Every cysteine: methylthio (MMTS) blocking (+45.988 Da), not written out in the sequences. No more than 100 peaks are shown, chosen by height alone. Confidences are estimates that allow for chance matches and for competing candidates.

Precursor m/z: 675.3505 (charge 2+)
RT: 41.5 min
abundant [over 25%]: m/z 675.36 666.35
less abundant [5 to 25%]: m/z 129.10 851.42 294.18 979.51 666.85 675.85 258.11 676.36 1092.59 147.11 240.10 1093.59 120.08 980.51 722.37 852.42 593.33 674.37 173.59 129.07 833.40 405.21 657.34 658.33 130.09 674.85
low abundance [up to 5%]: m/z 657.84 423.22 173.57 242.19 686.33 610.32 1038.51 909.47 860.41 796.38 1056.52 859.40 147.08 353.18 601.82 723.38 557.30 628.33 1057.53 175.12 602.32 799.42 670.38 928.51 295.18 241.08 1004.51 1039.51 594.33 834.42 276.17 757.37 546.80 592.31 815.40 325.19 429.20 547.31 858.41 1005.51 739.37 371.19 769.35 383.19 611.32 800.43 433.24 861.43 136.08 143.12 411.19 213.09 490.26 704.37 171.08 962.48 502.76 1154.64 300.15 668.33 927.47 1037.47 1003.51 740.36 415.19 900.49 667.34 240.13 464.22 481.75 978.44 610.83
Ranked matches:
1. EQLKEEGIEFK, probability 99%
PTMs: none
Molecular formula: C60H96N14O21
Calculated mass: 1348.6874 Da
Explained intensity: 57%
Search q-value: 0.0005
Taxon: Mus musculus
Matched peaks: imm. F 120.08, y1-H2O 129.10, y1-NH3 130.09, y1 147.11, b2-H2O 240.10, b2-NH3 241.08, internal LK 242.19, b2 258.11, y2-H2O 276.17, y2 294.18, y2 M+1 295.18, internal EGI 300.15, b3-H2O 353.18, b3 371.19, y3-H2O 405.21, y3 423.22, internal EEGI 429.20, y8-NH3++ 481.75, y8++ 490.26, y9++ 546.80, y9++ M+1 547.31, y5 593.33, y5 M+1 594.33, y10-H2O++ 601.82, y10-H2O++ M+1 602.32, b5-H2O 610.32, y10++ 610.83, b5-H2O M+1 611.32, b5 628.33, p-H2O++ 666.35, p-H2O++ M+1 666.85, y6-H2O 704.37, y6 722.37, y6 M+1 723.38, b6-H2O 739.37, b6-NH3 740.36, b6 757.37, b7-H2O 796.38, y7-H2O 833.40, y7 851.42, y7 M+1 852.42, b8-H2O 909.47, b8 927.47, y8-NH3 962.48, y8 979.51, y8 M+1 980.51, b9-H2O 1038.51, b9-H2O M+1 1039.51, b9 1056.52, b9 M+1 1057.53, y9 1092.59, y9 M+1 1093.59

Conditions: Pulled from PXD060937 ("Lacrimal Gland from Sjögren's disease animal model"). The sample comes from Mus musculus. Experimental condition: material: lacrimal gland; strain: BALB/c; health: healthy control; time: 38 weeks of age; extract: urea lysate, S-Trap tryptic digest. The peptides result from digestion with trypsin. Setup: Orbitrap Fusion ETD, HCD.